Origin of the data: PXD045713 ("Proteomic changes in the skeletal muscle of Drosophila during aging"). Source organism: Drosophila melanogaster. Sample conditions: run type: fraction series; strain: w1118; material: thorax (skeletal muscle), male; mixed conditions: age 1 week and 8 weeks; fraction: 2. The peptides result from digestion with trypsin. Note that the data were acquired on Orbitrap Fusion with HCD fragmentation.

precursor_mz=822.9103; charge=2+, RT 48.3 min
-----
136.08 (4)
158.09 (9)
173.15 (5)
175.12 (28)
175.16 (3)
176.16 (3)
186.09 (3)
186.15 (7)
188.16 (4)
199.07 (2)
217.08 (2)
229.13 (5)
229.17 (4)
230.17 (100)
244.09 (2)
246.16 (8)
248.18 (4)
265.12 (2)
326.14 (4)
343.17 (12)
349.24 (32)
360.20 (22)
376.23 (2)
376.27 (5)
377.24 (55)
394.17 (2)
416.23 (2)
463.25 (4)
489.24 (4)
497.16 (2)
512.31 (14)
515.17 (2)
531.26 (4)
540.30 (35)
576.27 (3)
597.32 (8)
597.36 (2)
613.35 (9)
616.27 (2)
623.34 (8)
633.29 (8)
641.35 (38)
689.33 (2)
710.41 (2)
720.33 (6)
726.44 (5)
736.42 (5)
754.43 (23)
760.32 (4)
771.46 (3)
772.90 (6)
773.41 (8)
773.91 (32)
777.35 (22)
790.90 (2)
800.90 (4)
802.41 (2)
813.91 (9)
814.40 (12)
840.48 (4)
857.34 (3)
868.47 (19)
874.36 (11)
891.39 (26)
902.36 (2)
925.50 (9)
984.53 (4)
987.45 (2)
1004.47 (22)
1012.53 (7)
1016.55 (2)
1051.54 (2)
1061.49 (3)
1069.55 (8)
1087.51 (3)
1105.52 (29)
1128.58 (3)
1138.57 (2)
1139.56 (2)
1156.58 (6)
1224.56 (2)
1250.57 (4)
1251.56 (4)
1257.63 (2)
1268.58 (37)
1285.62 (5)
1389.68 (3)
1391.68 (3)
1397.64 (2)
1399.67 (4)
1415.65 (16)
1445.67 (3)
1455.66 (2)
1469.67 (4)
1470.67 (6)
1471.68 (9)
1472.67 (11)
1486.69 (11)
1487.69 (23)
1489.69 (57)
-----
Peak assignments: y1 +R at 175.12; y2 +A at 246.16; y3 +N at 360.20; y4 +E at 489.24; y5 +S at 576.27; y6 +G at 633.29; y7 +S at 720.33; y8 +G at 777.35; y9 +N at 891.39; y10 +L at 1004.47; y11 +T at 1105.52; y12 +Y at 1268.58; b1 +[TMT6plex]-F at 377.24; b2 +Y at 540.30; b3 +T at 641.35; b4 +L at 754.43; b5 +N at 868.47; b6 +G at 925.50; b7 +S at 1012.53; b8 +G at 1069.55; b9 +S at 1156.58; b10 +E at 1285.62; b11 +N at 1399.67; y1-NH3 at 158.09; y2-NH3 at 229.13; y3-NH3 at 343.17; y6-NH3 at 616.27; y8-NH3 at 760.32; y9-NH3 at 874.36; y10-NH3 at 987.45; y11-H2O at 1087.51; y12-H2O at 1250.57; y12-NH3 at 1251.56; b3-H2O at 623.34; b4-H2O at 736.42; b8-H2O at 1051.54; b9-H2O at 1138.57; b9-NH3 at 1139.56; a1 at 349.24; a2 at 512.31; a3 at 613.35; a4 at 726.44; a5 at 840.48; a7 at 984.53; a9 at 1128.58; a10 at 1257.63; prec-H2O²⁺ at 813.91; prec-NH3²⁺ at 814.40; int NA at 186.09; int SE-H2O at 199.07; int SE at 217.08; int EN at 244.09; int YT at 265.12; Y immonium at 136.08; intact tag at 230.17
First choice: [TMT6plex]-FYTLNGSGSENAR
Est. probability: 0.99
Alternatives: none close
Mods: a TMT 6/10/11-plex tag on the N-terminus
Mass error: -2.8 ppm
Matched intensity: 71%
Bonds covered: 12 of 12
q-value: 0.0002
Protein match: Nidogen (Ndg, A1Z877)
Taxon: Drosophila melanogaster
Order not fixed by the main ion series: none